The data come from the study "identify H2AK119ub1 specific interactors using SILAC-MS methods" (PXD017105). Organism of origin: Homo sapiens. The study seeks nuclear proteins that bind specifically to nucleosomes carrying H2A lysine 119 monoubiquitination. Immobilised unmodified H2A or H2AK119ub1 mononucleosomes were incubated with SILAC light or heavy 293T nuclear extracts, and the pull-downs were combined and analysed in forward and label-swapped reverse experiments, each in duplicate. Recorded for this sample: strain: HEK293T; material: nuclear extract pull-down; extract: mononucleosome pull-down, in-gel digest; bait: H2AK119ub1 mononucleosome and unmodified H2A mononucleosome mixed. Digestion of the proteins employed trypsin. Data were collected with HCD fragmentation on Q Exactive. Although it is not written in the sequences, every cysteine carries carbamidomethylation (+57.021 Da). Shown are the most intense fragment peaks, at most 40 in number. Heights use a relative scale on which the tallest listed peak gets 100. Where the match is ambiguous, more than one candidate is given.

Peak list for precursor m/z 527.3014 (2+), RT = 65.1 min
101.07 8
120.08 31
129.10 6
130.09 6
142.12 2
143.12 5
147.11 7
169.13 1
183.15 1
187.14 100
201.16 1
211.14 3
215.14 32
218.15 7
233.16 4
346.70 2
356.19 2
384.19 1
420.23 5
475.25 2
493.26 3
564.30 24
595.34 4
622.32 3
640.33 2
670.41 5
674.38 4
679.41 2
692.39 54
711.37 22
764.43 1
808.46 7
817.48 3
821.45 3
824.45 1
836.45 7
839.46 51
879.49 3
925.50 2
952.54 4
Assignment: TLFPLIEAK and a sodium ion in place of a proton (+21.982 Da), position not fixed by the fragments
Match confidence: 90%
Source protein: X-ray repair cross-complementing protein 5 (XRCC5, P13010)
Position in protein: 535-543
Observed mass: 1052.588 Da
Fragment annotation: y1 +K = 147.11 | y2 +A = 218.15 | y5 +LIE(+21.98) = 595.34 | y6 +P = 692.39 | y6++ = 346.70 | y7 +F = 839.46 | y7++ = 420.23 | y8 +L = 952.54 | b2 +TL = 215.14 | b7 = 836.45 | y1-H2O = 129.10 | y1-NH3 = 130.09 | y6-H2O = 674.38 | y7-H2O = 821.45 | a2 = 187.14 | a7 = 808.46 | internal PL-CO = 183.15 | internal PL = 211.14 | internal PLIE(+21.98) = 475.25 | Imm-F = 120.08